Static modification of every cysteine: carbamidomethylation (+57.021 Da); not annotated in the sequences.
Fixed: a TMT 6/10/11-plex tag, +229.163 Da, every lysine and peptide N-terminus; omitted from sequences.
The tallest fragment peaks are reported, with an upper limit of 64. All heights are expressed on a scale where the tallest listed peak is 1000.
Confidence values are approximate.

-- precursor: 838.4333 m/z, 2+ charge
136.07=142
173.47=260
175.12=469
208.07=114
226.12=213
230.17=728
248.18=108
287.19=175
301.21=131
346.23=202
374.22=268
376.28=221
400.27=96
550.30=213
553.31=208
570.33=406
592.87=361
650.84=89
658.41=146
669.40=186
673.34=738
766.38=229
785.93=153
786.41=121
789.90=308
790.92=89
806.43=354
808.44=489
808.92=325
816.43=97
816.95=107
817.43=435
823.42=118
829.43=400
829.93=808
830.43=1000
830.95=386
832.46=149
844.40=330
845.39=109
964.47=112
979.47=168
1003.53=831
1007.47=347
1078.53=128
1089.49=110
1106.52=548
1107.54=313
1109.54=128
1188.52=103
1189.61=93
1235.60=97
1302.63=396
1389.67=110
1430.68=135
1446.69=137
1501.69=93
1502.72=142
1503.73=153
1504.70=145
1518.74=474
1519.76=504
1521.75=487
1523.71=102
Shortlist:
1) GSPSDGNYVPQLGR (99%)
Calculated monoisotopic mass: 1674.8528 Da | Error: -0.5 ppm | From protein: Flagellar associated protein (CHLRE_02g077800v5, A0A2K3E0C1) | Protein positions: 703-716
Annotation:
Imm-Y 136.07
y1 175.12
cleaved tag 230.17
b1 287.19
a2 346.23
b2 374.22
y5-17 553.31
y5 570.33
y6 669.40
b5 673.34
parent-18^2+ 829.43
parent-17^2+ 829.93
parent-17^2+ iso1 830.43
y7 832.46
b7 844.40
a8 979.47
y9 1003.53
b8 1007.47
a9 1078.53
b9-17 1089.49
b9 1106.52
y12 1302.63
y13 1389.67

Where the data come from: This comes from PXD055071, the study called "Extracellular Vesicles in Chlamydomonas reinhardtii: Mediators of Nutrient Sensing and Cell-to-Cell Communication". The sample originates from Chlamydomonas reinhardtii. The study examines extracellular vesicles released by the green microalga Chlamydomonas reinhardtii at different growth stages and under nitrogen depletion. EV proteomes were compared across logarithmic growth, nitrogen depletion and plateau (stationary) stage cultures, each in triplicate. Conditions of this sample: material: extracellular vesicles from culture medium. Proteins were digested with trypsin. Instrument and fragmentation method: Orbitrap Fusion, HCD.